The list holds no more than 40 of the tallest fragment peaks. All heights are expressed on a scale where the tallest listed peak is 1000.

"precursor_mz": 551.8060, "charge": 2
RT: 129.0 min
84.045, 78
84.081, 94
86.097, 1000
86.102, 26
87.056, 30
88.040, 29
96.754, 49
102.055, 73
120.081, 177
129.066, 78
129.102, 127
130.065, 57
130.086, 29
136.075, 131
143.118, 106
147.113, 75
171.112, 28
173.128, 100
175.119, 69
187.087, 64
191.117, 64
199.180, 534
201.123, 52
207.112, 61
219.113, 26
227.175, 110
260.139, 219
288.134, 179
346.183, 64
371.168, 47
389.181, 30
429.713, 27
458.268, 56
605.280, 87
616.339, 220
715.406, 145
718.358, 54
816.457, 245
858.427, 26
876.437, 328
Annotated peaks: y(1) at 175.119; y(3) at 346.183; y(5) at 605.280; y(6) at 718.358; y(8) at 876.437; b(2) at 227.175; y(8)-H2O at 858.427; y(8)-H2O++ at 429.713; a(2) at 199.180; int(IG-CO) at 143.118; int(IG) at 171.112; L/I immonium at 86.097; N immonium at 87.056
Top candidate: IIGTLC(cam)VGNR
Confidence: 99%
Modifications: carbamidomethylation on C6; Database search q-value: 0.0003; Protein: Eukaryotic translation initiation factor 6 (EIF6, B3RIN6); Order not fixed by the main ion series: G3-T4, C6-V7, G8-N9

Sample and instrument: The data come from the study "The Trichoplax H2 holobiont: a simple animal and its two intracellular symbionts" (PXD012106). Sample source (organism): Trichoplax sp. H2. The sample: material: whole animals. The protein sample was treated with trypsin for digestion. The instrument in this experiment was Q Exactive; ions were fragmented by HCD.